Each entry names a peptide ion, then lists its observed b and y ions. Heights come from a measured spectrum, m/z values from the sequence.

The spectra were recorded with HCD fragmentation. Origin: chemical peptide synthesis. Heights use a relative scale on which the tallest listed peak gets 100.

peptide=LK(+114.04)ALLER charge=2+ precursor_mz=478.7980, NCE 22
175.119 ... 10% = y(1)
304.162 ... 7% = y(2)
356.229 ... 31% = b(2)
417.246 ... 13% = y(3)
422.256 ... 28% = y(6)^2
427.266 ... 11% = b(3)
530.330 ... 17% = y(4)
540.350 ... 7% = b(4)
601.367 ... 100% = y(5)
653.434 ... 5% = b(5)
782.477 ... 5% = b(6)
843.505 ... 7% = y(6)

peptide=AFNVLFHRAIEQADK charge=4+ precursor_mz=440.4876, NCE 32
147.113 ... 27% = y(1)
219.113 ... 12% = b(2)
262.140 ... 12% = y(2)
333.177 ... 11% = y(3)
356.525 ... 2% = y(9)^3
405.547 ... 2% = y(10)^3
432.224 ... 2% = b(4)
443.242 ... 6% = y(11)^3
461.235 ... 12% = y(4)
465.754 ... 5% = y(8)^2
476.258 ... 4% = b(12)^3
514.279 ... 4% = y(13)^3
534.283 ... 35% = y(9)^2
563.302 ... 4% = y(14)^3
590.278 ... 10% = y(5)
607.817 ... 79% = y(10)^2
664.359 ... 100% = y(11)^2
703.362 ... 3% = y(6)
713.894 ... 28% = y(12)^2
770.915 ... 14% = y(13)^2
774.399 ... 5% = y(7)
930.500 ... 2% = y(8)
1067.559 ... 5% = y(9)
1214.628 ... 2% = y(10)

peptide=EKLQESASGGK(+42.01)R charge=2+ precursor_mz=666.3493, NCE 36
175.119 ... 16% = y(1)
258.145 ... 19% = b(2)
345.224 ... 2% = y(2)
371.229 ... 44% = b(3)
402.246 ... 5% = y(3)
459.267 ... 18% = y(4)
499.287 ... 5% = b(4)
546.299 ... 36% = y(5)
601.828 ... 16% = y(11)^2
617.337 ... 34% = y(6)
628.330 ... 2% = b(5)
704.369 ... 100% = y(7)
833.411 ... 95% = y(8)
961.470 ... 98% = y(9)
1074.554 ... 87% = y(10)

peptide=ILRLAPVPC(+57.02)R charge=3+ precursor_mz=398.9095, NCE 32
175.119 ... 17% = y(1)
216.605 ... 13% = y(3)^2
284.202 ... 4% = b(5)^2
332.729 ... 20% = b(6)^2
335.150 ... 10% = y(2)
383.277 ... 9% = b(3)
432.202 ... 100% = y(3)
484.777 ... 2% = y(8)^2
496.361 ... 5% = b(4)
531.271 ... 4% = y(4)
541.319 ... 5% = y(9)^2
567.398 ... 60% = b(5)
628.324 ... 8% = y(5)
699.361 ... 2% = y(6)
763.519 ... 3% = b(7)

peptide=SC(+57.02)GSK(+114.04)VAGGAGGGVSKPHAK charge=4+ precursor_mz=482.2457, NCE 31
147.113 ... 4% = y(1)
218.150 ... 6% = y(2)
248.070 ... 25% = b(2)
305.091 ... 3% = b(3)
334.198 ... 2% = y(6)^2
355.209 ... 2% = y(3)
367.169 ... 3% = b(6)^2
383.732 ... 2% = y(7)^2
392.123 ... 3% = b(4)
398.551 ... 3% = y(14)^3
402.687 ... 2% = b(7)^2
412.243 ... 3% = y(8)^2
440.754 ... 10% = y(9)^2
452.262 ... 20% = y(4)
469.264 ... 36% = y(10)^2
504.783 ... 16% = y(11)^2
512.286 ... 6% = y(16)^3
533.294 ... 27% = y(12)^2
541.297 ... 5% = y(17)^3
560.304 ... 8% = y(18)^3
561.804 ... 100% = y(13)^2
597.323 ... 72% = y(14)^2
613.648 ... 2% = y(19)^3
634.261 ... 9% = b(5)
646.857 ... 18% = y(15)^2
667.389 ... 21% = y(6)
733.330 ... 9% = b(6)
766.457 ... 4% = y(7)
823.478 ... 7% = y(8)
880.500 ... 6% = y(9)
937.521 ... 11% = y(10)

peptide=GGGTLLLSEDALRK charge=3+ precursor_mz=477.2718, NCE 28
115.050 ... 22% = b(2)
147.113 ... 4% = y(1)
172.072 ... 9% = b(3)
244.171 ... 7% = y(4)^2
273.119 ... 12% = b(4)
301.685 ... 6% = y(5)^2
303.214 ... 3% = y(2)
366.206 ... 5% = y(6)^2
386.203 ... 4% = b(5)
409.722 ... 29% = y(7)^2
416.298 ... 6% = y(3)
466.264 ... 70% = y(8)^2
487.335 ... 10% = y(4)
499.287 ... 2% = b(6)
522.806 ... 100% = y(9)^2
579.348 ... 71% = y(10)^2
602.362 ... 18% = y(5)
629.872 ... 17% = y(11)^2
658.383 ... 44% = y(12)^2
686.893 ... 2% = y(13)^2
731.405 ... 13% = y(6)
818.437 ... 43% = y(7)
931.521 ... 20% = y(8)
1044.605 ... 4% = y(9)

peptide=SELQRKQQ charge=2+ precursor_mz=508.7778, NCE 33
147.076 ... 38% = y(1)
217.082 ... 100% = b(2)
400.741 ... 73% = y(6)^2
435.743 ... 54% = b(7)^2
559.331 ... 26% = y(4)
687.390 ... 51% = y(5)
742.421 ... 48% = b(6)
800.474 ... 67% = y(6)
870.479 ... 46% = b(7)

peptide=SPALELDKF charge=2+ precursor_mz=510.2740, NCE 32
166.086 ... 31% = y(1)
185.092 ... 82% = b(2)
256.129 ... 100% = b(3)
294.181 ... 50% = y(2)
369.213 ... 24% = b(4)
409.208 ... 31% = y(3)
466.758 ... 84% = y(8)^2
498.256 ... 21% = b(5)
522.292 ... 33% = y(4)
611.340 ... 6% = b(6)
651.335 ... 60% = y(5)
726.367 ... 14% = b(7)
764.419 ... 74% = y(6)
835.456 ... 91% = y(7)
854.462 ... 5% = b(8)
932.509 ... 9% = y(8)